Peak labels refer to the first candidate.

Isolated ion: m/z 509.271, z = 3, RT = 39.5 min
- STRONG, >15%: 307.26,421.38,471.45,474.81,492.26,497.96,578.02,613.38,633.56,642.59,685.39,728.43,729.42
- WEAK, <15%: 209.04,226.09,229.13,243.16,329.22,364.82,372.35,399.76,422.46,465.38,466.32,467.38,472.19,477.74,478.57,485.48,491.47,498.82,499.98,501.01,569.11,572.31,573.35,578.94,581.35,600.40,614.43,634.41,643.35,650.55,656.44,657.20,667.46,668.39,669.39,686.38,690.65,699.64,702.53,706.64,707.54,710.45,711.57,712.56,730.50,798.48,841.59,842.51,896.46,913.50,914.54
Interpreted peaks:
- y3, 466.32
- y4, 613.38
- y4(2+), 307.26
- y5, 728.43
- y5(2+), 364.82
- y6, 841.59
- y6(2+), 421.38
- y9(2+), 578.02
- y10(2+), 642.59
- y11(2+), 706.64
- y11(3+), 471.45
- b2, 243.16
- b3, 372.35
- b5, 572.31
- b6, 685.39
- b7, 798.48
- b7(2+), 399.76
- b8, 913.50
- y10-H2O(2+), 633.56
- y3 13C, 467.38
- b5 13C, 573.35
- y4 13C, 614.43
- b6 13C, 686.38
- y5 13C, 729.42
- y6 13C, 842.51
- b8 13C, 914.54
Call: NKEEALIDFYRK, probability 99%
Modifications: none; Molecular formula: C69H108N18O21; Monoisotopic mass: 1524.7936 Da; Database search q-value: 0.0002; Measured neutral mass: 1524.791 Da; Order taken from the database: E4-A5, Y10-K12

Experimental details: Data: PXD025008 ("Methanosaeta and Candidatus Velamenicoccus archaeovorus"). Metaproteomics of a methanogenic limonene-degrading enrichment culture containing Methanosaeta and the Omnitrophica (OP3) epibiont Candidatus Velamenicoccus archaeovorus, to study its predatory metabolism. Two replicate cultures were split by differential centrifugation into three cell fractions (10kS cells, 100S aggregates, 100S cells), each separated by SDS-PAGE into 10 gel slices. The sample: run type: fraction series; organism: Methanosaeta and Candidatus Velamenicoccus archaeovorus (enrichment culture); material: cells; medium: methanogenic medium with limonene as carbon source; extract: 10 000 S pellet (10kS cells); fraction: gel slice 02. Proteolysis was carried out with trypsin. The instrument was LTQ Orbitrap Velos, and the fragmentation method was CID. Expect fragment mass errors of up to 0.5 m/z.